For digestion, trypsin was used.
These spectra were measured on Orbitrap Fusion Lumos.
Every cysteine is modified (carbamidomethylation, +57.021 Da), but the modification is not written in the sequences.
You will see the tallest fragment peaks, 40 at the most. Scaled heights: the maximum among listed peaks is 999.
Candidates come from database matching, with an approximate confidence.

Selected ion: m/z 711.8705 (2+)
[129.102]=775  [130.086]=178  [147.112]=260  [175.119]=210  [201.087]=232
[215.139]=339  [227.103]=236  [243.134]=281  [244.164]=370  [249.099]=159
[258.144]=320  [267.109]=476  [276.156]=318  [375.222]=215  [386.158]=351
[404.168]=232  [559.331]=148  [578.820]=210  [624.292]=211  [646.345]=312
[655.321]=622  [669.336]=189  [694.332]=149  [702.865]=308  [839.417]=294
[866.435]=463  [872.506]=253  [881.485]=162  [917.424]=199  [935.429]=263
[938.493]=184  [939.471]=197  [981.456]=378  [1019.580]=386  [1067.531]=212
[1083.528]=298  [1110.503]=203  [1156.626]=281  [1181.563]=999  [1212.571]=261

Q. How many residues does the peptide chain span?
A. Its length is 12 residues.

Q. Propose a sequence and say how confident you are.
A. EHHFEAIALVEK
Confidence: 99%

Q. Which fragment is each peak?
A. y1-H2O 129.102; y1-NH3 130.086; y1 147.112; b2-H2O 249.099; y2-H2O 258.144; b2 267.109; y2 276.156; y3 375.222; b3-H2O 386.158; b3 404.168; y10^2 578.820; precursor-H2O^2 702.865; y8 872.506; b8-H2O 917.424; b8 935.429; y9 1019.580; y10 1156.626

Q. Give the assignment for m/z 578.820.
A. m/z 578.820: y10^2, the last 10 residues (HFEAIALVEK), charge 2+.

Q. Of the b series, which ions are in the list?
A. b2, b3 and b8.

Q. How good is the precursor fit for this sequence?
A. Against the calculated m/z of 711.8724, the error is -2.7 ppm.